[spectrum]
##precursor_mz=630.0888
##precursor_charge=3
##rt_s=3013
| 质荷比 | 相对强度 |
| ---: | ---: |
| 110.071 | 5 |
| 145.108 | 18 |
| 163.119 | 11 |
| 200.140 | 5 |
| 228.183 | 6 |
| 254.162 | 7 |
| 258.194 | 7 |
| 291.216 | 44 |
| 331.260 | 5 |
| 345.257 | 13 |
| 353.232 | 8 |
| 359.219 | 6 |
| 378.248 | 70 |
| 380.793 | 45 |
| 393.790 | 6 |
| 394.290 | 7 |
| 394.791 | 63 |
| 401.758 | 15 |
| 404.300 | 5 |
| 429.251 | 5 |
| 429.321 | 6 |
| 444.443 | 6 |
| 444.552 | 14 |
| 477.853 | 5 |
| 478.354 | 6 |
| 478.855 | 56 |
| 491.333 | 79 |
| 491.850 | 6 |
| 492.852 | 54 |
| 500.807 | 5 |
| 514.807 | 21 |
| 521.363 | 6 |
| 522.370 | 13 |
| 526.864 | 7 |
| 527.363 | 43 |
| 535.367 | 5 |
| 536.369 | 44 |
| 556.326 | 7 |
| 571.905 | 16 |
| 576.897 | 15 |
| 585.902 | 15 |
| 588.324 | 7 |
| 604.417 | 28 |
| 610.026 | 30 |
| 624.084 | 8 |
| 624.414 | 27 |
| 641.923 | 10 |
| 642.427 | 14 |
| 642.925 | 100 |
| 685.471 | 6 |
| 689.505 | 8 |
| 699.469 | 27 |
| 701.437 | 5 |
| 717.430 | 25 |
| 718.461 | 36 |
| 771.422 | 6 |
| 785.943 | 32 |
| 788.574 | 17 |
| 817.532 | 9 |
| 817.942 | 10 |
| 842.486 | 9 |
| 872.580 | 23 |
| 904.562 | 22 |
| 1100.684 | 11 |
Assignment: (itraq4)-K(itraq4)K(itraq4)VPVSVNLLSK(itraq4) (near certain)
Modified residues: an iTRAQ 4-plex tag on the N-terminus, an iTRAQ 4-plex tag on K1, an iTRAQ 4-plex tag on K2 and an iTRAQ 4-plex tag on K12 | Molecular formula: C76[13C]12H158N20[15N]4O20 | Monoisotopic mass: 1887.2368 Da | Error: +4.1 ppm | Share of listed intensity explained: 60% | Bonds covered: 9 of 11 | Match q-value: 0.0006 | Source protein: Ribosomal L1 domain-containing protein 1 (RSL1D1, O76021) | Observed mass: 1887.245 Da
Fragment ions: {"y1": 291.216, "y2": 378.248, "y3": 491.333, "y4": 604.417, "y5": 718.461, "y6": 817.532, "y7": 904.562, "y9": 1100.684, "b2": 689.505, "b2^2+": 345.257, "b3": 788.574, "b3^2+": 394.791, "b5^2+": 492.852, "b6^2+": 536.369, "b7^2+": 585.902, "b8^2+": 642.925, "b9^2+": 699.469, "y5-17": 701.437, "b6-18^2+": 527.363, "b7-18^2+": 576.897, "prec-18^3+": 624.084, "prec-17^3+": 624.414, "cleaved tag": 145.108}

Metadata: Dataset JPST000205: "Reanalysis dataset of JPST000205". The material is from Homo sapiens. Conditions of this sample: strain: HCT116; material: cells; health: colorectal cancer; itraq mix: metastatic clone (116, 117) vs non-metastatic parent clone (114, 115). Peptides were produced with trypsin as the protease. The instrument was LTQ Orbitrap Velos.